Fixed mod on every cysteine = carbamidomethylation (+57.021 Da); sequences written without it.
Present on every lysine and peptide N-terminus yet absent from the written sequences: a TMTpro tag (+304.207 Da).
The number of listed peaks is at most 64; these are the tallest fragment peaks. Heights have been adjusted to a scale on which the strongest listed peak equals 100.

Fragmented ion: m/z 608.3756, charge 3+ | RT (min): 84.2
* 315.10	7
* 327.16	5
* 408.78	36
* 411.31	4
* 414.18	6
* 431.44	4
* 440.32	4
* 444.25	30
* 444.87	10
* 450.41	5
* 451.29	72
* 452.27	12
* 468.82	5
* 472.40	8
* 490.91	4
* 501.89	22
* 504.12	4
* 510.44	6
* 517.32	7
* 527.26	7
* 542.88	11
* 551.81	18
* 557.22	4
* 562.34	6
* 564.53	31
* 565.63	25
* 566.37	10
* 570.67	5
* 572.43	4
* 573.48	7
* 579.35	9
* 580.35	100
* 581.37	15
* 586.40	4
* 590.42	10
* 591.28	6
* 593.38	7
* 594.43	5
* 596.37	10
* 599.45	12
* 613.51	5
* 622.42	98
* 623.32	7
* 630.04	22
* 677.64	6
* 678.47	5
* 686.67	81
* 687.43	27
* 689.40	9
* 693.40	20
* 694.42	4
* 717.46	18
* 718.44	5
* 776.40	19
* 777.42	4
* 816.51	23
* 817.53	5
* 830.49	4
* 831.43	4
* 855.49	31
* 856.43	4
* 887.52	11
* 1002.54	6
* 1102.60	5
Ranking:
- LVSIVADQLEK - firm
Theoretical neutral mass: 1822.1061 Da; Cleavages seen: 8 of 10; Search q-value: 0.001; Species: Homo sapiens; Neutral mass: 1822.105 Da; Order not fixed by the main ion series: L1-V2, S3-I4
Assigned peaks: 408.78 (b(5) 2+) | 411.31 (y(4) 2+) | 444.25 (b(6) 2+) | 451.29 (y(1)) | 452.27 (y(1) 13C) | 468.82 (y(5) 2+) | 501.89 (b(7) 2+) | 517.32 (b(2)) | 562.34 (y(2)-H2O) | 580.35 (y(2)) | 581.37 (y(2) 13C) | 586.40 (b(3)-H2O) | 622.42 (b(9) 2+) | 686.67 (b(10) 2+) | 693.40 (y(3)) | 717.46 (b(4)) | 718.44 (b(4) 13C) | 816.51 (b(5)) | 817.53 (b(5) 13C) | 887.52 (b(6)) | 1002.54 (b(7))

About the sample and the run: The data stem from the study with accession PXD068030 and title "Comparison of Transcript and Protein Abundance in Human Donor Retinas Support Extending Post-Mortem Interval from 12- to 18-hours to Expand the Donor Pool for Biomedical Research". The material is from Homo sapiens. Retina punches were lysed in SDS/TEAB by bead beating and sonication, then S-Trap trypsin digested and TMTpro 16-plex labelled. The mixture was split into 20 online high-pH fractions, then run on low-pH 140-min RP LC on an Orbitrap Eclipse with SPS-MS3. Sample conditions: material: retina (macular punch inferior to fovea); mixed in multiplex: post-mortem interval 12 h and 18 h, 7 donors; fraction: high pH fraction 31% acetonitrile. Digest: trypsin. Spectra from Orbitrap Eclipse, fragmentation method CID. Low-resolution MS/MS; allow 0.5 m/z on fragment masses.